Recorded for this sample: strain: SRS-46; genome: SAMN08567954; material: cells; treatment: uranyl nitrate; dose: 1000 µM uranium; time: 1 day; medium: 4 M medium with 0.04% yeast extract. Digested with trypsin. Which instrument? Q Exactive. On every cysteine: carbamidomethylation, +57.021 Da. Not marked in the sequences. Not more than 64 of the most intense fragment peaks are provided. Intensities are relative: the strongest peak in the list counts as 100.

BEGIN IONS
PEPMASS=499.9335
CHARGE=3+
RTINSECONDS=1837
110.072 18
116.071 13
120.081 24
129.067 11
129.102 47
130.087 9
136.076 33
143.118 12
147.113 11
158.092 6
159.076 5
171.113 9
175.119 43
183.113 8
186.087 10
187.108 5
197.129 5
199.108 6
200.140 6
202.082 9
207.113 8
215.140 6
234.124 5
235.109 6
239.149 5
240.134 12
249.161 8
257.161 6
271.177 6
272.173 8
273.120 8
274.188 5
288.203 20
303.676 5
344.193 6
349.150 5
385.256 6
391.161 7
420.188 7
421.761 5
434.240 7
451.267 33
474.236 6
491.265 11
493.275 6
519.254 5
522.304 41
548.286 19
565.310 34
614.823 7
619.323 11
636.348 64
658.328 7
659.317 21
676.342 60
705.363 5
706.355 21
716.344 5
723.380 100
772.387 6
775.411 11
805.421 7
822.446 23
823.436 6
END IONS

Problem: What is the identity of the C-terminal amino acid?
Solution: R, that is, arginine.

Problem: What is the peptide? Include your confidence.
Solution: KQSFGQVSNAYIR, 99%

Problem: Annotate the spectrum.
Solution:
- y1, 175.119
- y2, 288.203
- y3, 451.267
- y4, 522.304
- y5, 636.348
- y6, 723.380
- y7, 822.446
- b2, 257.161
- b3, 344.193
- b4, 491.265
- b5, 548.286
- b6, 676.342
- b7, 775.411
- y1-NH3, 158.092
- y2-NH3, 271.177
- y3-NH3, 434.240
- y5-NH3, 619.323
- y6-H2O, 705.363
- y6-NH3, 706.355
- y7-NH3, 805.421
- b2-H2O, 239.149
- b2-NH3, 240.134
- b2-H2O++, 120.081
- b4-NH3, 474.236
- b6-H2O, 658.328
- b6-NH3, 659.317
- int GQ, 186.087
- int VS, 187.108
- int SN, 202.082
- int SF-CO, 207.113
- int SF, 235.109
- int SNA, 273.120
- int NAY, 349.150
- int QSFG, 420.188
- Y immonium, 136.076

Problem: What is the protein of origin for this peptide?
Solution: Chemical-damaging agent resistance protein C (WT26_20705, A0A1B4PX00, Burkholderia cepacia), residues 118 to 130 (shared; other genes: 7).

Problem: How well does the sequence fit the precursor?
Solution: Error in ppm: +3.4 (calculated m/z 499.9318).

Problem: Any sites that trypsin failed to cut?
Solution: Missed cleavage count: 1; located after K1.